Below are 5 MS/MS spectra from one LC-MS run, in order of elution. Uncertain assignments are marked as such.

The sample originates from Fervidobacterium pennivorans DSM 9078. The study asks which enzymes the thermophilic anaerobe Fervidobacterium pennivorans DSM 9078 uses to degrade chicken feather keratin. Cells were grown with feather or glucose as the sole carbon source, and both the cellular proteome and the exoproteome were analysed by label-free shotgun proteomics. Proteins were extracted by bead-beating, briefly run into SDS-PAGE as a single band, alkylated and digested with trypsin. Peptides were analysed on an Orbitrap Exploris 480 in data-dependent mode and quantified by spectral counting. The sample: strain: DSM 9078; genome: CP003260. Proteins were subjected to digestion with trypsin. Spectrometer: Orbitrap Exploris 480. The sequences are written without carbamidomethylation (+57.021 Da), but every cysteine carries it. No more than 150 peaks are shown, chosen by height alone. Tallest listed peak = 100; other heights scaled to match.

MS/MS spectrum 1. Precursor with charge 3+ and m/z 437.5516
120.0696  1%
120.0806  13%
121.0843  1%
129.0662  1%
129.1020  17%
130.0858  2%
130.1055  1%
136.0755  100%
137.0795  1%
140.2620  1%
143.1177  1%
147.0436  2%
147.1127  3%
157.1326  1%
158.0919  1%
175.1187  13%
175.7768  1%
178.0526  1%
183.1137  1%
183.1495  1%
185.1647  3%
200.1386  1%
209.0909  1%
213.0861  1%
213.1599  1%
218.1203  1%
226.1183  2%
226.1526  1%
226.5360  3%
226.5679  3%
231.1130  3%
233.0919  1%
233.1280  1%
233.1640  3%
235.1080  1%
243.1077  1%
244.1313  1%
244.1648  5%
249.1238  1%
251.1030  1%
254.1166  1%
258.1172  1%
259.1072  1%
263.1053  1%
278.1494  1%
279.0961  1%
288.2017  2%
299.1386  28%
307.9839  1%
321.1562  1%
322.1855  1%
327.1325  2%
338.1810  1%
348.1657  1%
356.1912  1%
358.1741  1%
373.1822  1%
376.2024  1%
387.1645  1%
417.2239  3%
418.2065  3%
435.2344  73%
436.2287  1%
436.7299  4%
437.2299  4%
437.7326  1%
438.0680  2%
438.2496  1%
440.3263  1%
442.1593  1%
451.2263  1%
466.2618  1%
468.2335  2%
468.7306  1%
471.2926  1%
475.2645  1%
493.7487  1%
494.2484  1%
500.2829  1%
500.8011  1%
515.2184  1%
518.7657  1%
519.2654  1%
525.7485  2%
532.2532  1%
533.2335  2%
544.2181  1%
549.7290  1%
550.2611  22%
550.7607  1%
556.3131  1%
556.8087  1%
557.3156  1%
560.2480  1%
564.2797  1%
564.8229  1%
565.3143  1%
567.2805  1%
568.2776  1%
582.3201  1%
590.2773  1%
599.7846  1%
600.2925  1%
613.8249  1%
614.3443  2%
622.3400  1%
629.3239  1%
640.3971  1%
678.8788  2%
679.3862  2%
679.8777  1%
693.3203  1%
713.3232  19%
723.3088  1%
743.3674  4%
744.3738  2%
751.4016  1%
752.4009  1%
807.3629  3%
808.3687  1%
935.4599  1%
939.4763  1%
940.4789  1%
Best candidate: LFDKNEM[+15.9949]ELR, 45% / LFDKNEM[+15.9949]EIR, 45%
Peak identities under the best match: F immonium at 120.0806, y1 at 175.1187, y6-CH4SO at 743.3674, y6 at 807.3629, a2 at 233.1640, y8++ at 525.7485, y6-CH4SO 13C at 744.3738, y2 at 288.2017, y7++ at 468.2335, y5-CH4SO at 629.3239, y8-CH4SO++ at 493.7487, F immonium 13C at 121.0843, b4-NH3++ at 244.1313, y1-NH3 at 158.0919, y5 at 693.3203, y8-CH4SO++ 13C at 494.2484, y6 13C at 808.3687, y4 at 564.2797, b9-NH3++ at 560.2480, y9-H2O++ at 590.2773, y4-CH4SO at 500.2829, b3-H2O at 358.1741, y7 at 935.4599, y7++ 13C at 468.7306

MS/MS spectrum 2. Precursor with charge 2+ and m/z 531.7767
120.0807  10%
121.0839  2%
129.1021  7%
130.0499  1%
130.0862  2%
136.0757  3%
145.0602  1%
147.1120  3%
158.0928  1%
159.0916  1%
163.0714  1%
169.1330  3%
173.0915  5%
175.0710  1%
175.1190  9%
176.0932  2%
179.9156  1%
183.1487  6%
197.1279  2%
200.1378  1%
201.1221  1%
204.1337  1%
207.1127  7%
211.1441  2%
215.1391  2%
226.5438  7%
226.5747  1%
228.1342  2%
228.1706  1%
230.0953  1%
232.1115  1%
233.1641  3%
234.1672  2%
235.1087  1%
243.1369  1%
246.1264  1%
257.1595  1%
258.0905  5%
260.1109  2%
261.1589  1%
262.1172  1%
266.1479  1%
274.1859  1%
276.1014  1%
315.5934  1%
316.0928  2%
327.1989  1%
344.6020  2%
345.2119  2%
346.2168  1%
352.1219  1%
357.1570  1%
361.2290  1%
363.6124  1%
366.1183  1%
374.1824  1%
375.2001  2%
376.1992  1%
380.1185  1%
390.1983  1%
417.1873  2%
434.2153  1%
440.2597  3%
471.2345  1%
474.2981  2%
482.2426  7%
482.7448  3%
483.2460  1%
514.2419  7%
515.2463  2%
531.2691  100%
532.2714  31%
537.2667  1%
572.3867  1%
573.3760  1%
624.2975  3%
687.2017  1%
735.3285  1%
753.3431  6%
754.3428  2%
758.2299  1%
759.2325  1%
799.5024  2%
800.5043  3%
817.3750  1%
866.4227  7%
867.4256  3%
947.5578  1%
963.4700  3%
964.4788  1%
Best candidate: VPLESFNEK, 99%
Mods: none
Peak identities: F immonium at 120.0807, y8++ at 482.2426, y7 at 866.4227, y1-H2O at 129.1021, y6 at 753.3431, y1 at 147.1120, y8++ 13C at 482.7448, y8 at 963.4700, y7 13C at 867.4256, a2 at 169.1330, y5 at 624.2975, y6 13C at 754.3428, b2 at 197.1279, y1-NH3 at 130.0862, F immonium 13C at 121.0839, y4 at 537.2667, y8++ 13C2 at 483.2460, y3 at 390.1983, y6-H2O at 735.3285, y8 13C at 964.4788

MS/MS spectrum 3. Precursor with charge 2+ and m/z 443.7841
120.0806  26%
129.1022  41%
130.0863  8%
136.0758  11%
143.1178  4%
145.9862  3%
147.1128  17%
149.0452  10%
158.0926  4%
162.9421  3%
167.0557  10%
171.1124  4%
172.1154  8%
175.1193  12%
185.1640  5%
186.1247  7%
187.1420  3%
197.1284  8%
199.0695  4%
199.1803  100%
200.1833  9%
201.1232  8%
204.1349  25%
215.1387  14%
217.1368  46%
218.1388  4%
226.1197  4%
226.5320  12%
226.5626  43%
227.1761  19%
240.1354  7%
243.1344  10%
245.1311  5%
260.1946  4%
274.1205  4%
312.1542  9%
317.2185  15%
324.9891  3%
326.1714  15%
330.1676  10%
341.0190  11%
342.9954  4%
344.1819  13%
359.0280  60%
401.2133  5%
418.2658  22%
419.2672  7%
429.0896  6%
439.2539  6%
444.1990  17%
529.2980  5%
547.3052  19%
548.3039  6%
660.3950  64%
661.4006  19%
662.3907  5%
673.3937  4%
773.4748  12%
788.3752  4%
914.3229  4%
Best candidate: LIIETLGK, 99%
Mods: none
Peak identities: a2 at 199.1803, y6 at 660.3950, y1-H2O at 129.1022, y2 at 204.1349, y4 at 418.2658, y6 13C at 661.4006, b2 at 227.1761, y5 at 547.3052, y1 at 147.1128, y3 at 317.2185, int IET-H2O at 326.1714, int TL at 215.1387, int IET at 344.1819, y7 at 773.4748, int IE at 243.1344, a2 13C at 200.1833, int TL-H2O at 197.1284, y4-NH3++ at 201.1232, y1-NH3 at 130.0863, y2-H2O at 186.1247, y4 13C at 419.2672, y5 13C at 548.3039, y5-H2O at 529.2980, int LG-CO at 143.1178, int LG at 171.1124

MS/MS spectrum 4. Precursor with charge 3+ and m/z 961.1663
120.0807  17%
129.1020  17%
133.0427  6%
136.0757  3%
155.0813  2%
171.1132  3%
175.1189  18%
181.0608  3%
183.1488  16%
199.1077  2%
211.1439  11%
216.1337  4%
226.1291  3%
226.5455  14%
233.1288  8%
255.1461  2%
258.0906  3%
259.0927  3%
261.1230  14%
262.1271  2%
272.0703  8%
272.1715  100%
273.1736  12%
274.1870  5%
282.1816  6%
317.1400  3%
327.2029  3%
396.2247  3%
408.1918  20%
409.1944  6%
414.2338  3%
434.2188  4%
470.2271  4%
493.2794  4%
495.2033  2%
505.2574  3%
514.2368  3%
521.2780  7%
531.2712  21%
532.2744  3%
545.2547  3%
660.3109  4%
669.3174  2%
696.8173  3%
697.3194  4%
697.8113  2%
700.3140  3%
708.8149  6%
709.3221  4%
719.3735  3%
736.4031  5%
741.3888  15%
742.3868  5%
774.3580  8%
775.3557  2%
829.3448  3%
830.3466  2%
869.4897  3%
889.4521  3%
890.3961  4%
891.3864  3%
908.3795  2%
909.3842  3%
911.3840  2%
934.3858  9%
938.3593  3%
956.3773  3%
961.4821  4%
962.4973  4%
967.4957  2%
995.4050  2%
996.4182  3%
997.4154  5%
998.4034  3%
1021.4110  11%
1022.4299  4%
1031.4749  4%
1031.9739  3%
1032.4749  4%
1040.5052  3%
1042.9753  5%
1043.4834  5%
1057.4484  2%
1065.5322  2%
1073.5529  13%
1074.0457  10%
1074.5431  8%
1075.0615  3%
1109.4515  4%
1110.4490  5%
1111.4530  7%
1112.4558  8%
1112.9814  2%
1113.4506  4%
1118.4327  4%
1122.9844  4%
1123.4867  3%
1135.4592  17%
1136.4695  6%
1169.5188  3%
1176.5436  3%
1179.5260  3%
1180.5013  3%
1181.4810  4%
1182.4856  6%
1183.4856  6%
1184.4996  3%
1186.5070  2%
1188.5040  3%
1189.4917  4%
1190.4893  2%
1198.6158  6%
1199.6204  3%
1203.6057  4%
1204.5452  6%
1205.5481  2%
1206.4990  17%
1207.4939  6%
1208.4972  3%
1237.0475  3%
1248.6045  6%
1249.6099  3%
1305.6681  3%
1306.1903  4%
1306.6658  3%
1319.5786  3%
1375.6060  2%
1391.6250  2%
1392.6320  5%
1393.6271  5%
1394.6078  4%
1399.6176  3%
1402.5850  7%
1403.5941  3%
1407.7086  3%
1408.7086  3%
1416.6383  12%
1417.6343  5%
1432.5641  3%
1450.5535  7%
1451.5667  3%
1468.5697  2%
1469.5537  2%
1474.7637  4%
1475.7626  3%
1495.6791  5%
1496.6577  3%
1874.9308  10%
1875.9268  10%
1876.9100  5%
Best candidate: SKPYFLPDGVGFVYLNNTKPGLSDPR, 90%
Mods: none
Peak identities: y2 at 272.1715, int PYF at 408.1918, y1 at 175.1189, F immonium at 120.0807, y7 at 741.3888, y20++ at 1073.5529, y2 13C at 273.1736, y20++ 13C at 1074.0457, y20++ 13C2 at 1074.5431, int PYFL at 521.2780, int PYF 13C at 409.1944, y11 at 1198.6158, y7 13C at 742.3868, b6 at 736.4031, int PGLSD at 470.2271, b2 at 216.1337, y13 at 1474.7637, Y immonium at 136.0757, int TKP at 327.2029, b24++ at 1305.6681, b6-NH3 at 719.3735, y24+++ at 889.4521, y11 13C at 1199.6204, y13 13C at 1475.7626, y8 at 869.4897, y2-NH3 at 255.1461, b2-NH3 at 199.1077

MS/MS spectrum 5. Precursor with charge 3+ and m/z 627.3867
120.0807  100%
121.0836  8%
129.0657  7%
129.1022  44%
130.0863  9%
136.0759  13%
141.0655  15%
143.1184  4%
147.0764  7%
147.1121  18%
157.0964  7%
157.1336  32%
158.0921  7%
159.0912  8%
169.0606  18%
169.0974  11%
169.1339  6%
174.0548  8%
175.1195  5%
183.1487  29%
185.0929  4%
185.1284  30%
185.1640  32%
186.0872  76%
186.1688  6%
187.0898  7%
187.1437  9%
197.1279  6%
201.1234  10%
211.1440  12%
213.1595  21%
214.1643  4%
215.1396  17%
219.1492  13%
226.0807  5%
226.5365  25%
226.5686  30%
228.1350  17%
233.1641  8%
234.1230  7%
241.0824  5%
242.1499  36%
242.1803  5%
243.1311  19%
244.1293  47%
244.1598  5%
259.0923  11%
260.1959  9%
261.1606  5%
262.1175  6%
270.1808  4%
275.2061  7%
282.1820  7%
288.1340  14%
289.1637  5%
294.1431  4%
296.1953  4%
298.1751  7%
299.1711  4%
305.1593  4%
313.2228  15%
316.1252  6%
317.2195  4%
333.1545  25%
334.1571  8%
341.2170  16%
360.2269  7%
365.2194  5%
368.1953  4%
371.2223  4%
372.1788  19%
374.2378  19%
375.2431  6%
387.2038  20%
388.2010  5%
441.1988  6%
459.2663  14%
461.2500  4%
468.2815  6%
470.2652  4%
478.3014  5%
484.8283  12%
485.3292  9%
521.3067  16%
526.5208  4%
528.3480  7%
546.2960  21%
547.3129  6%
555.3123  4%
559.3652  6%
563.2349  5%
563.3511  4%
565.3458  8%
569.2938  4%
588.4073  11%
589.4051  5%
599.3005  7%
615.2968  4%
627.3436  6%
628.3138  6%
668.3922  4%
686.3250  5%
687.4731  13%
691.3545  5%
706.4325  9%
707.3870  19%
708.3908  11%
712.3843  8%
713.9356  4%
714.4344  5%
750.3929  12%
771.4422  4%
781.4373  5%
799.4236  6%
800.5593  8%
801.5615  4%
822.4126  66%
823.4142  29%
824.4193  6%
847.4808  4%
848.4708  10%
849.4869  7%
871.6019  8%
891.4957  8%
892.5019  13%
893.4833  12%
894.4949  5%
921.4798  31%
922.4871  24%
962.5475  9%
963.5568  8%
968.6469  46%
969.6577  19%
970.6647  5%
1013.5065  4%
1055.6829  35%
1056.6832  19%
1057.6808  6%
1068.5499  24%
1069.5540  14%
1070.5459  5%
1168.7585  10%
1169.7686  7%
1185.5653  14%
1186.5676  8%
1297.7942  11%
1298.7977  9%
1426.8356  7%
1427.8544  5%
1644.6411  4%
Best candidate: IAGVIEEISPAIVSLIKK, 99%
Mods: none
Peak identities: y9 at 968.6469, y1-H2O at 129.1022, b3 at 242.1499, y10 at 1055.6829, a2 at 157.1336, b2 at 185.1284, y10 13C at 1056.6832, y9 13C at 969.6577, y1 at 147.1121, int AGV at 228.1350, b4 at 341.2170, a4 at 313.2228, y6 at 687.4731, y9++ at 484.8283, y12 at 1297.7942, y5 at 588.4073, y11 at 1168.7585, y9++ 13C at 485.3292, y1-NH3 at 130.0863, y12 13C at 1298.7977, b7 at 712.3843, y8 at 871.6019, y7 at 800.5593, y11 13C at 1169.7686, y2 at 275.2061, int ISP at 298.1751, int PAI at 282.1820, y10++ at 528.3480, y13 at 1426.8356, int PAIVS at 468.2815, y10 13C2 at 1057.6808, y5 13C at 589.4051, y13++ 13C at 714.4344, y9 13C2 at 970.6647, y13++ at 713.9356, y7 13C at 801.5615, int GVI at 270.1808
Further peaks fit a co-eluting peptide: ANFVDWFGGLK/2 at m/z 627.32, with b2 at 186.0872, y2 at 260.1959, y3 at 317.2195, b3 at 333.1545, y4 at 374.2378, y5 at 521.3067, y6 at 707.3870, y7 at 822.4126, y8 at 921.4798, y9 at 1068.5499